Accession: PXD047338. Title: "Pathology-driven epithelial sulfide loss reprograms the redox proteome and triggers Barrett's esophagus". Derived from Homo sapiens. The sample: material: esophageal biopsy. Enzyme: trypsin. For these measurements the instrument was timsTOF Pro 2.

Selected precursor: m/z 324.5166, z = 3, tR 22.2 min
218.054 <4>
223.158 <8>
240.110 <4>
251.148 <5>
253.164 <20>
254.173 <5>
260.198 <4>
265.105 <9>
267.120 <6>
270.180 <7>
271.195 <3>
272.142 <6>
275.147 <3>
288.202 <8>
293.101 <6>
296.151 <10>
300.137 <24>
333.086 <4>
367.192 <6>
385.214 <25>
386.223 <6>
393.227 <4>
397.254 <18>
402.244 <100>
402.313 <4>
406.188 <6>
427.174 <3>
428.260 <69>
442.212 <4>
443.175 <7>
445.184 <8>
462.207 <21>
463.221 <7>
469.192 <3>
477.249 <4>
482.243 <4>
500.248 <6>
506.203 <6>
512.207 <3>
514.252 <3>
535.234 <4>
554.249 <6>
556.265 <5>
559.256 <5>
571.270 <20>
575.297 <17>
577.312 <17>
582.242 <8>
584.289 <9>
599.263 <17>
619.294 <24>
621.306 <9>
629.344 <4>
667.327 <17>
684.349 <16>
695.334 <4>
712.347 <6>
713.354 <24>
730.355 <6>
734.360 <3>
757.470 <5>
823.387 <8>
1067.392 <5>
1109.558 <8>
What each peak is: 385.214 (b3) | 253.164 (b2-NH3) | 397.254 (y3) | 575.297 (b4) | 684.349 (y5-H2O) | 712.347 (b5) | 695.334 (b5-NH3) | 260.198 (y2)
Peptide matches:
1) IRDW(kyn)HLK (confidence 80%)
Observed mass: 970.528 Da